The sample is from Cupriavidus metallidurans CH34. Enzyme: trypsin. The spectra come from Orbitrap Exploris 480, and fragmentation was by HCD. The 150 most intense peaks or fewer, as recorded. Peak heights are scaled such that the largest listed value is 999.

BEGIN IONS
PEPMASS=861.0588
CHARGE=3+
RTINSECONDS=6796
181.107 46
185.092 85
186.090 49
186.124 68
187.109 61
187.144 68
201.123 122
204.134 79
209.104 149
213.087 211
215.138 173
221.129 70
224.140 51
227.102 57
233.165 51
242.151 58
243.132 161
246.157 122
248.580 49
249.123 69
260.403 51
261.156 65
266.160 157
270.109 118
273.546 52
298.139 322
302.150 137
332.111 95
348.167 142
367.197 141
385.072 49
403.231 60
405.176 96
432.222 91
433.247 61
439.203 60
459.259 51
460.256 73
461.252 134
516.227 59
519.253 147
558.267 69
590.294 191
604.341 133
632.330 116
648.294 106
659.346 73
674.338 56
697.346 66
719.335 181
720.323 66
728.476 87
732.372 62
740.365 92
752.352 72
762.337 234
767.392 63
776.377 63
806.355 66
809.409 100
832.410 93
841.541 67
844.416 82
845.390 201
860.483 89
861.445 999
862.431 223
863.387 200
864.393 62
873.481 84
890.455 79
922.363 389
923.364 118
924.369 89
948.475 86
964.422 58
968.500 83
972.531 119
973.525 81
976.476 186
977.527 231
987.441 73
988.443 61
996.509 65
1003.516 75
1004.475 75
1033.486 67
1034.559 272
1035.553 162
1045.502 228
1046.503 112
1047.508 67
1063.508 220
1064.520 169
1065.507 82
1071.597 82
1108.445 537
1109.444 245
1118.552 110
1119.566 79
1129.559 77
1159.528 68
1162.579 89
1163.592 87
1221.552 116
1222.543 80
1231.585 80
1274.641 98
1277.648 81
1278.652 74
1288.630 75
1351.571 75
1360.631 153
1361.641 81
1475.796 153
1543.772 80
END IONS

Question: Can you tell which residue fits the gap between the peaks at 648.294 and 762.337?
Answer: Subtraction gives 114.043, which matches the residue mass of asparagine (N) (114.043).

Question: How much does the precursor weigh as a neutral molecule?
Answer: Mass (neutral) 2580.155 Da, computed as (m/z − 1.00728) × 3.

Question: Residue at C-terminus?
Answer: The residue is arginine (R).

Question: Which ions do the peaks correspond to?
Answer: y3+ = 432.22, y4+ = 519.25, y5+ = 648.29, y6+ = 762.34, y7+ = 922.36, y8+ = 1108.45, y9+ = 1221.55, b3+ = 348.17, b4+ = 461.25, b5+ = 590.29, b6+ = 719.34, b7+ = 806.36, b8+ = 863.39, b9+ = 976.48, b10+ = 1063.51, b12+ = 1231.59, b13+ = 1360.63, y17-H2O++ = 987.44, b8-H2O+ = 845.39, b10-H2O+ = 1045.50, a9+ = 948.48, internal-PAE = 298.14, b8+ isotope = 864.39, y7+ isotope = 923.36, y7+ 2nd isotope = 924.37, b10-H2O+ isotope = 1046.50, b10-H2O+ 2nd isotope = 1047.51, b10+ isotope = 1064.52, y8+ isotope = 1109.44, b13+ isotope = 1361.64

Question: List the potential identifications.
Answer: {"(-17.03)-QVHLEESGLSPAEIWC(+57.02)NESQER": "near certain"}